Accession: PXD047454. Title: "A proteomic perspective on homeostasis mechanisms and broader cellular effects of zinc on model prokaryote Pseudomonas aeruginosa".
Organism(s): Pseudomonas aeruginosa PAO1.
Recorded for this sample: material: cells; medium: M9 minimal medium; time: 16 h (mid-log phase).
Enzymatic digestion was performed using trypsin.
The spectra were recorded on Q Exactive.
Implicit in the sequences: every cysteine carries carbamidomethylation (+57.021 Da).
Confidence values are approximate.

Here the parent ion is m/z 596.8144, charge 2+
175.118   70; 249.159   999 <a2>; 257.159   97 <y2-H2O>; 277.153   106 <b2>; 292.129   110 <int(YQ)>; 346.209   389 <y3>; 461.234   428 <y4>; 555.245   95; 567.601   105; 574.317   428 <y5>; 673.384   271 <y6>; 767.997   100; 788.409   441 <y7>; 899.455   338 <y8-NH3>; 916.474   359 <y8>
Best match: LYQDVLDAQK
Conf.: firm
Mods: none | Molecular formula: C53H85N13O18 | Monoisotopic mass: 1191.6136 Da | Precursor error: +0.6 ppm | Cleavages seen: 6 of 9 | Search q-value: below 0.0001 | Source protein: Chromosome partitioning protein ParA (PA4686, Q9HVA9) | Position in protein: 519-528 | Species: Pseudomonas aeruginosa | Residues the ladder does not order: L1-Y2, A8-K10